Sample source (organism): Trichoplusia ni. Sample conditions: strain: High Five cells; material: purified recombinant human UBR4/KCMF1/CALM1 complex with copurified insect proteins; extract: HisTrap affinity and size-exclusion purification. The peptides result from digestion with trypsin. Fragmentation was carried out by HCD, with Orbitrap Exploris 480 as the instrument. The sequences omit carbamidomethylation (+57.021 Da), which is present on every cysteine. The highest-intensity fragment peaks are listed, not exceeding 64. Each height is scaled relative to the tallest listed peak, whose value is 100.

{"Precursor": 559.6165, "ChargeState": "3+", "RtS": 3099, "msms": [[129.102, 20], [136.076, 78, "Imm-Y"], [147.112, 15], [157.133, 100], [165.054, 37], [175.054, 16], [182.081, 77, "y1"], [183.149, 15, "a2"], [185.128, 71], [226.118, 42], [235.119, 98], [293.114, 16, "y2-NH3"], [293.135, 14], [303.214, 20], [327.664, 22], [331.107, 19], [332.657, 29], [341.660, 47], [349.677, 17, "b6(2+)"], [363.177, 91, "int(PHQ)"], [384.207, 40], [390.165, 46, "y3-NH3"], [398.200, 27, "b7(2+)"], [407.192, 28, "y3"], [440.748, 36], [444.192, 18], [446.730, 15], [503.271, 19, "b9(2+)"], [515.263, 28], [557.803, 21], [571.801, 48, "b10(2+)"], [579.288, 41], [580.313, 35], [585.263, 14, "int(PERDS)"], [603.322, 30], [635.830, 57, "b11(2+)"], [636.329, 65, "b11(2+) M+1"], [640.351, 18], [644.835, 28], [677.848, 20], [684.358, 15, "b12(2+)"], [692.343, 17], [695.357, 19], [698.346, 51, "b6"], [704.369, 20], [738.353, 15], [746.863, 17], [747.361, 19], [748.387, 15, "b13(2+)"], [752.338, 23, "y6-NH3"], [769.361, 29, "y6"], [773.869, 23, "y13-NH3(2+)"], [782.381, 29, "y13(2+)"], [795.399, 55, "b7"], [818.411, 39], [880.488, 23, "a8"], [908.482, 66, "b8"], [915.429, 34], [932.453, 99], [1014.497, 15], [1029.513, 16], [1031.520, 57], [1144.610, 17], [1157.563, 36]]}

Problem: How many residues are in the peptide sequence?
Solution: The peptide is 14 residues long.

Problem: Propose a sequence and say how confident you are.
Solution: LPERDSPLPHQPQY (99%)

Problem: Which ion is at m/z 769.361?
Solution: It is y6 at m/z 769.361: the last 6 residues (PHQPQY), charge 1+.